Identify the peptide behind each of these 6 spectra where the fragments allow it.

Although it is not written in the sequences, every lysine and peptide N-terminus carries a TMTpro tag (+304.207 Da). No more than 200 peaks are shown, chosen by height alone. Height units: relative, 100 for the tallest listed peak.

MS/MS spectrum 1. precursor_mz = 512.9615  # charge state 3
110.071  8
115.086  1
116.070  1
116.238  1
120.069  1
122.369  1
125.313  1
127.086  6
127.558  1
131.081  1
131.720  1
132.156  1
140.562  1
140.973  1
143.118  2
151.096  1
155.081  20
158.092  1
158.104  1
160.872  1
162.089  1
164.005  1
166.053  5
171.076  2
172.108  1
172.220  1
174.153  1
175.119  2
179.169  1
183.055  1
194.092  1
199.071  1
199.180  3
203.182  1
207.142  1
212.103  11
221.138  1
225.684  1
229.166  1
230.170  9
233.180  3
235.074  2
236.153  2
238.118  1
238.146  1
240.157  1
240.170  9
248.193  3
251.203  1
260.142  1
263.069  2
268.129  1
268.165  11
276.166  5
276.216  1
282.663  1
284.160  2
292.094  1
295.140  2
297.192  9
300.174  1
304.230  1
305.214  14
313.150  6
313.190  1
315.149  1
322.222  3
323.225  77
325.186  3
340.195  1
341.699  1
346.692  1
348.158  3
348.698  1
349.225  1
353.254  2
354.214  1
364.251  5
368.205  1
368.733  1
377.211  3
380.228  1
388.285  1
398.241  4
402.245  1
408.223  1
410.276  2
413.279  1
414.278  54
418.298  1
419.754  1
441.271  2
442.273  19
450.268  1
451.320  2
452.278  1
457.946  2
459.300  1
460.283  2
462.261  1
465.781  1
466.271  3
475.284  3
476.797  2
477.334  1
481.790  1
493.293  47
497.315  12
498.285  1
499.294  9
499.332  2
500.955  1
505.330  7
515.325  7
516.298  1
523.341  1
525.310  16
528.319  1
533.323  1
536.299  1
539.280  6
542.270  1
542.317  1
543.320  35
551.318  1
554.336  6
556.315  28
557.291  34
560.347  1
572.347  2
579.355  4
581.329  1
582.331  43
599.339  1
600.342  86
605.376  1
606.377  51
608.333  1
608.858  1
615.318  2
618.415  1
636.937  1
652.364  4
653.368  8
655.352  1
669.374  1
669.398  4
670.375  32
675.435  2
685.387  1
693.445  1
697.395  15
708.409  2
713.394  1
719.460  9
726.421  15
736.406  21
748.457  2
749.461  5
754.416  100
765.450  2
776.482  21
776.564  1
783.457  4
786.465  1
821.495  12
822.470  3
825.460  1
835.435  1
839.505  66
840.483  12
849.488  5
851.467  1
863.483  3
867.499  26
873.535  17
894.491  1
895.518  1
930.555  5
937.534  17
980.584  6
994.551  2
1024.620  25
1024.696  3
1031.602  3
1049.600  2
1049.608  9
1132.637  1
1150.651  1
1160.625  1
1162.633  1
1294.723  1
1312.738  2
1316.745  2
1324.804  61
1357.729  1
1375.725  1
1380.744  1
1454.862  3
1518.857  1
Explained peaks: -
Peptide candidates: not identified
Measured neutral mass: 1535.863 Da

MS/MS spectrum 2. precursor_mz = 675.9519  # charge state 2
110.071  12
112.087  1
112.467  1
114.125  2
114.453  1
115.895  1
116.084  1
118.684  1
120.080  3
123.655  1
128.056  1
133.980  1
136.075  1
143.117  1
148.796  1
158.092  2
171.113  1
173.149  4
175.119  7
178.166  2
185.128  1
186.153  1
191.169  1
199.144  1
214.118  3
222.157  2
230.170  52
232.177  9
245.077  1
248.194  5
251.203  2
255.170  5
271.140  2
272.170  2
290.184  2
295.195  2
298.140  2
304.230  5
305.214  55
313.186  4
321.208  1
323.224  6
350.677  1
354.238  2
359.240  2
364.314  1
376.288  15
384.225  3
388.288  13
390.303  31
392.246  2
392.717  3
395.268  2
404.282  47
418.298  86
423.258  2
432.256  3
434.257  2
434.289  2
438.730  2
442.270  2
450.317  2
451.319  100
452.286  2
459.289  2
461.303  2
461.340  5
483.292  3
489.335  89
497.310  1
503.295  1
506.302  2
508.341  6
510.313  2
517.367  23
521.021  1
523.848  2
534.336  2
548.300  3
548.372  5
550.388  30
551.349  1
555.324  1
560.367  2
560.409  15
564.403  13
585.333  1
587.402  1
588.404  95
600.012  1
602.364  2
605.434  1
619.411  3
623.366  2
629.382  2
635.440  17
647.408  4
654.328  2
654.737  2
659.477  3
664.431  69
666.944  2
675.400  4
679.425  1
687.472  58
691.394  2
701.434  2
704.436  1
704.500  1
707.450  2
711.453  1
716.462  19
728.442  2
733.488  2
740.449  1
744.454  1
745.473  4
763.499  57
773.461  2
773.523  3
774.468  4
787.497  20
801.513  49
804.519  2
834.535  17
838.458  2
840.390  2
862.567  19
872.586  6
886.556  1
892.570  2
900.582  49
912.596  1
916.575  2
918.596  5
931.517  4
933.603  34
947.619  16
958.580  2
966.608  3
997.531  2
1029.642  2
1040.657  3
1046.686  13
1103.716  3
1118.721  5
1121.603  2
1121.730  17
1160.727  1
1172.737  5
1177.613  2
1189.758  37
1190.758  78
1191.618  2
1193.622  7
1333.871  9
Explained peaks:
451.32	y1
588.40	b3
489.34	b2
418.30	b1
664.43	y3
687.47	b4
763.50	y4
305.21	intact tag
900.58	b6
801.51	b5
933.60	y6
390.30	a1
550.39	y2
862.57	y5
560.41	a3
872.59	a6
461.34	a2
313.19	internal VVN
647.41	y3-NH3
659.48	a4
773.52	a5
384.23	internal AVVN
214.12	internal VN
916.58	y6-NH3
666.94	parent-H2O++
434.29	y1-NH3
171.11	internal AV
143.12	internal AV-CO
199.14	internal VV
Peptide candidates:
1. LAVVNVK	probable
Chemical formula: C50[13C]14H113N11[15N]4O15
Error: +0.1 ppm
Measured neutral mass: 1349.889 Da

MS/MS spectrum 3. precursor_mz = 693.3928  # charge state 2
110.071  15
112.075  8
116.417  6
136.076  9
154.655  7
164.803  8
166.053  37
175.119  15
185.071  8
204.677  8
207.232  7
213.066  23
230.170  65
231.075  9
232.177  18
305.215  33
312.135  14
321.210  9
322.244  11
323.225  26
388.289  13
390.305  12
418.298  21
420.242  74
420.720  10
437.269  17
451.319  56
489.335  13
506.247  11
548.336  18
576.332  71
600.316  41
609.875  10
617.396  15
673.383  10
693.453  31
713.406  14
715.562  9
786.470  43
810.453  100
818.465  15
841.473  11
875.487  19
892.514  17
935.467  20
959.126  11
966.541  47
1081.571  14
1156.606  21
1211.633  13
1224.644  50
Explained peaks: -
Peptide candidates: unidentified
Measured neutral mass: 1384.771 Da

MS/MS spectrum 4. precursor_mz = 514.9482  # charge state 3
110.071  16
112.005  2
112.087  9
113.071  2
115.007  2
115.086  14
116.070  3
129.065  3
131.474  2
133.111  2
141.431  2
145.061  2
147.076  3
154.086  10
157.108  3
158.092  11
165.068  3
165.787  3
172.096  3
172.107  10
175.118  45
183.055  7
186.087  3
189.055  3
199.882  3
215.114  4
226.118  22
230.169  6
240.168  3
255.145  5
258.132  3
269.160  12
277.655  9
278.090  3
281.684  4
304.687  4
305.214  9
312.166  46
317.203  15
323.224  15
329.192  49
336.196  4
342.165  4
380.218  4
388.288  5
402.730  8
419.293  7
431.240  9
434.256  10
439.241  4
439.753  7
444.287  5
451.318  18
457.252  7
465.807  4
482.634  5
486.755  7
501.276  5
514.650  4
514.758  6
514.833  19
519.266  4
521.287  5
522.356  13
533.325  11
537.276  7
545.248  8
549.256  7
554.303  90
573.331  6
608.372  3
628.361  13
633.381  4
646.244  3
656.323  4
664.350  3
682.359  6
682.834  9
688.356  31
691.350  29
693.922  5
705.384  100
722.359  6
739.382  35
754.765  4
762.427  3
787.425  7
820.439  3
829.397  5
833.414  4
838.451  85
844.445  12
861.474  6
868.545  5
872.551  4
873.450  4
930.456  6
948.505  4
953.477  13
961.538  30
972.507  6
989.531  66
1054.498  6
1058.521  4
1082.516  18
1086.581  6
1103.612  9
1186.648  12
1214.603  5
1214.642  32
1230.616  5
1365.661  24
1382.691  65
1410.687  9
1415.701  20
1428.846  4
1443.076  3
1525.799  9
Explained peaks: -
Peptide candidates: no peptide assigned
Measured neutral mass: 1541.823 Da

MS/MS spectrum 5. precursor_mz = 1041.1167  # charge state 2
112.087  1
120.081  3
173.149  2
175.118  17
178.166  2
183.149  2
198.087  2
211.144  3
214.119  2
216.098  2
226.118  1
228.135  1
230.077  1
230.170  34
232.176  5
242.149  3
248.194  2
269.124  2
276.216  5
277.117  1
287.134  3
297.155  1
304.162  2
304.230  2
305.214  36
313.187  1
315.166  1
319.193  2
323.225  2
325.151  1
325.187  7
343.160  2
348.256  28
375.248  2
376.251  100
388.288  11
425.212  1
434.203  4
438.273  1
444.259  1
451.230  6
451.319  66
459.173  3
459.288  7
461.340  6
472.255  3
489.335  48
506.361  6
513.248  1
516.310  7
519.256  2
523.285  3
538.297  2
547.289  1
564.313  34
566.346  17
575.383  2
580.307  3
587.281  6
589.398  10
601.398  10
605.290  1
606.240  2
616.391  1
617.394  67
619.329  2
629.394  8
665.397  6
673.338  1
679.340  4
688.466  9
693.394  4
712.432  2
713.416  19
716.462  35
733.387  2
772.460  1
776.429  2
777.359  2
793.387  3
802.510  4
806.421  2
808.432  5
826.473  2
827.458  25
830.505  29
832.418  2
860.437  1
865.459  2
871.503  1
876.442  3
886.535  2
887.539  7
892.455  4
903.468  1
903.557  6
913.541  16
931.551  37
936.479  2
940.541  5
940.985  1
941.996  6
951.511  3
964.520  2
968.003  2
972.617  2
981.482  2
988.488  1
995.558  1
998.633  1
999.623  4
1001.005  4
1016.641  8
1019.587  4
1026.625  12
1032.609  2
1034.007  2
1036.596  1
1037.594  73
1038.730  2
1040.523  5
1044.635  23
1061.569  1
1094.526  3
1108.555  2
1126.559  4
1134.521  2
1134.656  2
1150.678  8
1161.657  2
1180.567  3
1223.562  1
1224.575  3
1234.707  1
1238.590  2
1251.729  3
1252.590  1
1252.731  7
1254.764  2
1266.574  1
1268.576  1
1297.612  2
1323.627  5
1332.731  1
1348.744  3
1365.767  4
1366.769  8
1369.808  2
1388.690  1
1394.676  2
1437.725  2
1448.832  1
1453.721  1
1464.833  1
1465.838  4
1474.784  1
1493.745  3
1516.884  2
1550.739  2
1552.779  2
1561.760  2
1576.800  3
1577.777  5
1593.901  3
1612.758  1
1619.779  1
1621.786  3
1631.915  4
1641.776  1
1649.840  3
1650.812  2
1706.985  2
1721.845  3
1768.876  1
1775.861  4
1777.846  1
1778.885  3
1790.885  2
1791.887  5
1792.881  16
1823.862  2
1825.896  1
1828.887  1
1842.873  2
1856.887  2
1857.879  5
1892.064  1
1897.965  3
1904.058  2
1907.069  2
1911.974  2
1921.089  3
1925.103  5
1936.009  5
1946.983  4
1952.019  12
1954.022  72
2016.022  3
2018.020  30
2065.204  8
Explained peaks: -
Peptide candidates: no peptide assigned
Measured neutral mass: 2080.219 Da

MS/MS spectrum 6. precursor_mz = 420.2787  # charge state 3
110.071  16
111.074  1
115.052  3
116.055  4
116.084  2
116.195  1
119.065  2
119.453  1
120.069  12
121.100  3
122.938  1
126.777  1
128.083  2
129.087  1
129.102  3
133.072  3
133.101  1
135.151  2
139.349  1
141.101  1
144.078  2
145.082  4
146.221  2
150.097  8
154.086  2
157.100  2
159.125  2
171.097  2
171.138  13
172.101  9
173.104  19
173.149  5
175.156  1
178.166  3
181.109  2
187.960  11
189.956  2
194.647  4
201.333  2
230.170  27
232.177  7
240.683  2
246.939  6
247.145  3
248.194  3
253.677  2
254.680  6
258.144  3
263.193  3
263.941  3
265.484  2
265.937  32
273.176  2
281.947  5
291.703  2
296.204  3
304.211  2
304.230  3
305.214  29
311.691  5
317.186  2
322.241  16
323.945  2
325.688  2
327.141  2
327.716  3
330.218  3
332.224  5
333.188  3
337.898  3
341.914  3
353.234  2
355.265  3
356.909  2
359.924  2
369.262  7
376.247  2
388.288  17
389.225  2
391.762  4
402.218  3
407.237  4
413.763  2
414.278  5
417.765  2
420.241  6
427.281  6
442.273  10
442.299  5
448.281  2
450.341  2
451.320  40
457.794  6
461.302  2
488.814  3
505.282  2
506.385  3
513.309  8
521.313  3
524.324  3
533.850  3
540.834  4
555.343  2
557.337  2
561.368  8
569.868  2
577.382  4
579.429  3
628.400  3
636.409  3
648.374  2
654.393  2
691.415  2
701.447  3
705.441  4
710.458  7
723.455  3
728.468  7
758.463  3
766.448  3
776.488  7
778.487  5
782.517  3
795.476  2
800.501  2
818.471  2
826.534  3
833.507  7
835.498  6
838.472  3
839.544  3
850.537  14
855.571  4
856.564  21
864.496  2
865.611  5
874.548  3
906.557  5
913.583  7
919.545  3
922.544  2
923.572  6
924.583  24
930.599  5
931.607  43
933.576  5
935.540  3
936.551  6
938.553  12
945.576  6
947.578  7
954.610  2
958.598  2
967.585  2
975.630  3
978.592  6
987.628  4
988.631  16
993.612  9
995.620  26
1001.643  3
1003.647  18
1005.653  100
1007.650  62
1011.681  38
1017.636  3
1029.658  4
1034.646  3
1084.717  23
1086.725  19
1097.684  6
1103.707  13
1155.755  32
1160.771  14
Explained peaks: -
Peptide candidates: none found
Measured neutral mass: 1257.814 Da

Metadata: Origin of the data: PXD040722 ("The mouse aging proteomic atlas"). Organism of origin: Mus musculus. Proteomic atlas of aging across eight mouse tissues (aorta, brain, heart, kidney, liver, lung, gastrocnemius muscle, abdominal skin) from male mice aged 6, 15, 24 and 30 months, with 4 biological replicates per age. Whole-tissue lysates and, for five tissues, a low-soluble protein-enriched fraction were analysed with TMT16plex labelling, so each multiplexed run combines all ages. The proteins had been digested by trypsin. Instrument used: Orbitrap Fusion Lumos.